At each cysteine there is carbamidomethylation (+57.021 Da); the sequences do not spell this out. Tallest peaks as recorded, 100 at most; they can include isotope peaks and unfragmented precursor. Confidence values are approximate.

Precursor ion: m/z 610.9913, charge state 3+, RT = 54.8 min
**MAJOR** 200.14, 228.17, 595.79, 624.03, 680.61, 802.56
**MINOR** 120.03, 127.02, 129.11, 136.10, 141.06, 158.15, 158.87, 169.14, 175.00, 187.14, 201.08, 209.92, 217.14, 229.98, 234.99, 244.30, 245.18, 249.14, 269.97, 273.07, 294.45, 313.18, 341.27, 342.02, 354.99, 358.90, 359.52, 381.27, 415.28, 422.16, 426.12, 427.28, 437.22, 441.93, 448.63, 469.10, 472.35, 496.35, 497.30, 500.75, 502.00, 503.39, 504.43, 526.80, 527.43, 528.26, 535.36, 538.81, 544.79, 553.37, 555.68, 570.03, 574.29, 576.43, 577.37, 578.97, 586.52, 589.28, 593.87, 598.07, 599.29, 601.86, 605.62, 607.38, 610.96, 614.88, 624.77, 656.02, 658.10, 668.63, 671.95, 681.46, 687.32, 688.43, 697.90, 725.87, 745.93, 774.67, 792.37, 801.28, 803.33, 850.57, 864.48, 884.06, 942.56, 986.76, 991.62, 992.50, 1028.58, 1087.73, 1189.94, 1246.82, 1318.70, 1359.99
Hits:
- NILMIGPTGCGKTEIAR (confident)
Modified residues: only the fixed ones; Molecular formula: C77H135N23O24S2; Error: +1.6 ppm; Protein match: ATP-dependent protease ATPase subunit HslU (hslU, A9W0F3); Taxon: Methylorubrum extorquens; Measured neutral mass: 1829.952 Da; Order not shown by the fragments: N1-I2, P7-T8, G9-K12, T13-A16
Annotated peaks:
175.00 → y1+
589.28 → y5+
991.62 → y9+
496.35 → y9++
595.79 → y11++
624.03 → y12++
680.61 → y13++
745.93 → y14++
802.56 → y15++
228.17 → b2+
341.27 → b3+
472.35 → b4+
200.14 → a2+
992.50 → y9+ M+1

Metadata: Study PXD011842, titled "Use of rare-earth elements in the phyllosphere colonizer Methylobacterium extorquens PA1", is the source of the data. Derived from Methylorubrum extorquens PA1. Recorded for this sample: strain: PA1; material: bacterial cells. Protease: trypsin. Instrument = Orbitrap Fusion; fragmentation = HCD. Low-resolution MS/MS; allow 0.5 m/z on fragment masses.